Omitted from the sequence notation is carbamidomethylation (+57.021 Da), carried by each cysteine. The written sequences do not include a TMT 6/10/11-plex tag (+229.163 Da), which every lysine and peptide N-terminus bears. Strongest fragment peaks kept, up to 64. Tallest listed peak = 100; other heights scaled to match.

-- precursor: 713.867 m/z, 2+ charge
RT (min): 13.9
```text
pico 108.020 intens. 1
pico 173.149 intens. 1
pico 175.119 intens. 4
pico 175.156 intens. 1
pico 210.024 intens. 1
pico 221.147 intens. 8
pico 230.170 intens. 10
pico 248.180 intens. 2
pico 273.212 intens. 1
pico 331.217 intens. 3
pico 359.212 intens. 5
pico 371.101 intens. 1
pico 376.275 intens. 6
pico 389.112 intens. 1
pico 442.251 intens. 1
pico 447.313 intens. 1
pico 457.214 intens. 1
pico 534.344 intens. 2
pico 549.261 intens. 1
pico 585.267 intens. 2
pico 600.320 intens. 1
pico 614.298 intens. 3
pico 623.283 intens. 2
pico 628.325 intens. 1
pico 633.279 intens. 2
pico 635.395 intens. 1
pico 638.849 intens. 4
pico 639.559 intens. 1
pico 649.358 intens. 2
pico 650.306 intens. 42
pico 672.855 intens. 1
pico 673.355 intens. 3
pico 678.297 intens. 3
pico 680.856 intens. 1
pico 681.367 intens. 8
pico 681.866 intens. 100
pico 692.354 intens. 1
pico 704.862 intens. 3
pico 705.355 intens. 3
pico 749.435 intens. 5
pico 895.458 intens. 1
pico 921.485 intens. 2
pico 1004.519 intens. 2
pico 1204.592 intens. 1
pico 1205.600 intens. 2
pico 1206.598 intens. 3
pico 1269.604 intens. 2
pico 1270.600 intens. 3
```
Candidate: EM(+15.99)GDNTSAK
Confidence in the match: fairly confident
Matched intensity: 58%
Bond coverage: 7 of 8
Fragment annotation:
ion	m/z
cleaved tag	230.170
a(1)+	331.217
b(1)+	359.212
y(1)+	376.275
b(2)-CH4SO+	442.251
y(2)+	447.313
y(3)+	534.344
b(4)-CH4SO+	614.298
y(4)+	635.395
b(4)+	678.297
precursor-CH4SO++	681.866
precursor-H2O++	704.862
precursor-NH3++	705.355
y(5)+	749.435
y(7)+	921.485
y(8)-CH4SO+	1004.519

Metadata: Sample organism: Oceanidesulfovibrio marinus. For digestion, trypsin was used. Spectra were acquired by HCD fragmentation; the instrument was Q Exactive Plus.